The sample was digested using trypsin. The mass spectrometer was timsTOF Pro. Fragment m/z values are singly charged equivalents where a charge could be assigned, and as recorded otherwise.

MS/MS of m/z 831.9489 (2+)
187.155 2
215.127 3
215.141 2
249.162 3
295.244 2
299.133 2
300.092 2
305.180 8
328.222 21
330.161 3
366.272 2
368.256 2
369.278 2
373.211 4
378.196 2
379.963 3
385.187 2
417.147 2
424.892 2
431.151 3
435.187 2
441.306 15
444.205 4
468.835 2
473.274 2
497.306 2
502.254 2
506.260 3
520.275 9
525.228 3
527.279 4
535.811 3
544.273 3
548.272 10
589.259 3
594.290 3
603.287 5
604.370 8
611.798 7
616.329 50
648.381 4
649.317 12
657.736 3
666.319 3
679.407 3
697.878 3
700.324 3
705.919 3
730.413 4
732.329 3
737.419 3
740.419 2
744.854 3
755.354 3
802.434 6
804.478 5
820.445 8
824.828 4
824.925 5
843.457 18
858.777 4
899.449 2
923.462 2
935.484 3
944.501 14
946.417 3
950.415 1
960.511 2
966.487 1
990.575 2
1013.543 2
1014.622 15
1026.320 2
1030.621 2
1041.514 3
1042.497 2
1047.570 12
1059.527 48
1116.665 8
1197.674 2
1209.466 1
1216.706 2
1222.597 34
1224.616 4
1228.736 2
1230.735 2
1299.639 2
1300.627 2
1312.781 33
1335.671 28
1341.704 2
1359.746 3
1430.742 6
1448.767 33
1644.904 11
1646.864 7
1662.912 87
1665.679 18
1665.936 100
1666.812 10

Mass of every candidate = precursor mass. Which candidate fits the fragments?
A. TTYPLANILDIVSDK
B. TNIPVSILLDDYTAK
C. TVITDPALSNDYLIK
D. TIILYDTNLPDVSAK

D

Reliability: confident
Peak assignments:
| m/z | ion |
|---|---|
| 215.14 | b2 |
| 305.18 | y3 |
| 328.22 | b3 |
| 441.31 | b4 |
| 444.21 | int DTNL |
| 502.25 | y5-NH3 |
| 603.29 | y11-NH3++ |
| 604.37 | b5 |
| 611.80 | y11++ |
| 616.33 | y6 |
| 802.43 | b7-H2O |
| 820.45 | b7 |
| 843.46 | y8 |
| 944.50 | y9 |
| 1041.51 | y10-H2O |
| 1042.50 | y10-NH3 |
| 1047.57 | b9 |
| 1059.53 | y10 |
| 1222.60 | y11 |
| 1335.67 | y12 |
| 1341.70 | b12-NH3 |
| 1430.74 | y13-H2O |
| 1448.77 | y13 |